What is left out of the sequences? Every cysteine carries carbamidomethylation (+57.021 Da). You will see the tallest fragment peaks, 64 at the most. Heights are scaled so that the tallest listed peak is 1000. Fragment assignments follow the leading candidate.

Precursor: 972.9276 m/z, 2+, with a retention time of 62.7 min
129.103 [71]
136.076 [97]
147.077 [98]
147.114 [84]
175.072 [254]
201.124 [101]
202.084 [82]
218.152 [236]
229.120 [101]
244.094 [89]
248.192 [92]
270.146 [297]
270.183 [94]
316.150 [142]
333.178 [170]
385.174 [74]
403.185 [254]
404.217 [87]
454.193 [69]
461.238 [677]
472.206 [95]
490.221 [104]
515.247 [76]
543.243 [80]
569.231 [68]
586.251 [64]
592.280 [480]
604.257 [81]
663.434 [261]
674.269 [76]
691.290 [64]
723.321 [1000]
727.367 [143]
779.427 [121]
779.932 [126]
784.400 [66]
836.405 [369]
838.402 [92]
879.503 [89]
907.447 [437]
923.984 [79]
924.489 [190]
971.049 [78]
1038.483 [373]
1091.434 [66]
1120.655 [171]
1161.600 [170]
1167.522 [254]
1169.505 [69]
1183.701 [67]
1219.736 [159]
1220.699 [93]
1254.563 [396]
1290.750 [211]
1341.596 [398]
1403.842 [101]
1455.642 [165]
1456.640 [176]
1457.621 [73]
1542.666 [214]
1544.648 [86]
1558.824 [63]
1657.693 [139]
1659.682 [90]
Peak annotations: 129.103 -> y1-H2O; 147.077 -> a2; 147.114 -> y1; 175.072 -> b2; 201.124 -> y2-NH3; 202.084 -> internal SN; 218.152 -> y2; 229.120 -> internal LD; 244.094 -> internal GAD; 270.146 -> b3-H2O; 316.150 -> y3-NH3; 333.178 -> y3; 385.174 -> b4-H2O; 403.185 -> b4; 404.217 -> y4; 461.238 -> y5; 472.206 -> b5-H2O; 490.221 -> b5; 586.251 -> b6-H2O; 592.280 -> y6; 604.257 -> b6; 674.269 -> b7-NH3; 691.290 -> b7; 723.321 -> y7; 836.405 -> y8; 907.447 -> y9; 1038.483 -> y10; 1091.434 -> b11-H2O; 1167.522 -> y11; 1254.563 -> y12; 1341.596 -> y13; 1455.642 -> y14; 1456.640 -> y14 isotope; 1542.666 -> y15; 1657.693 -> y16
Peptide matches:
1. SSLDSNSSEMAIMMGADAK (confident, 99%)
PTMs: none | Error: +6.8 ppm | Measured neutral mass: 1943.841 Da

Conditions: The analysed material came from Homo sapiens. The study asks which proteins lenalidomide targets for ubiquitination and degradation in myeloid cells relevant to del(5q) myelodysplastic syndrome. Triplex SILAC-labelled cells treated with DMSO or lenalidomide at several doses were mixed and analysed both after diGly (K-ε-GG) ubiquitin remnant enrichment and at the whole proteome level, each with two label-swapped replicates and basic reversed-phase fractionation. Recorded for this sample: extract: whole proteome; method: triplex SILAC (light/medium/heavy), basic reversed-phase fractionation, Q Exactive; silac mix: light DMSO, medium lenalidomide 1 uM, heavy lenalidomide 10 uM; fraction: 21. Digestion of the proteins employed trypsin. Frag. method: HCD.